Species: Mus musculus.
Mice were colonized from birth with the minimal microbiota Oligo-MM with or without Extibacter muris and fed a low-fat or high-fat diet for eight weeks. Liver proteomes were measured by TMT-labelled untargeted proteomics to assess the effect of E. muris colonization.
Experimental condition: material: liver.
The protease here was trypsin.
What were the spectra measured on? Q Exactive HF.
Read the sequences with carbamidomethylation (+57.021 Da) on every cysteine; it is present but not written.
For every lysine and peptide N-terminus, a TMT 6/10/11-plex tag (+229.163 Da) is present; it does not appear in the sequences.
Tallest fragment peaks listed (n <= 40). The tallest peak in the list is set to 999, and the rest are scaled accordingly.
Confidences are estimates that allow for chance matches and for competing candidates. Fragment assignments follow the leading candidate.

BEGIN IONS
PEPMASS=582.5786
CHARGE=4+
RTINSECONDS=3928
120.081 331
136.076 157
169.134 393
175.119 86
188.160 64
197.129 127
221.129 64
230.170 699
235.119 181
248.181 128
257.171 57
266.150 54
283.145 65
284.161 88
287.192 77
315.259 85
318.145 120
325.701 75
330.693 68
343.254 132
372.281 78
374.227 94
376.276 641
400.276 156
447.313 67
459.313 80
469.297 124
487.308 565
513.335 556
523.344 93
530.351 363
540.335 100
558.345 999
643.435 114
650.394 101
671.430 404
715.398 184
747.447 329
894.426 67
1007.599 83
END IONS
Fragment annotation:
- y1, 376.276
- y2, 513.335
- y2++, 257.171
- y3, 650.394
- y3++, 325.701
- y4, 747.447
- y4++, 374.227
- b1, 287.192
- b2, 400.276
- b3, 487.308
- b4, 558.345
- b5, 671.430
- b3-H2O, 469.297
- b4-H2O, 540.335
- a2, 372.281
- a3, 459.313
- a4, 530.351
- a5, 643.435
- PV-CO internal, 169.134
- PV internal, 197.129
- PH internal, 235.119
- PVS-H2O internal, 266.150
- PVS internal, 284.161
- imm(F), 120.081
- imm(Y), 136.076
- cleaved tag, 230.170
Peptide: GLSAIPVSTFYSQPHHK - 99%
Calculated monoisotopic mass: 2326.2839 Da | Matched intensity: 84% | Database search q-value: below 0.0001 | Protein's organism: Mus musculus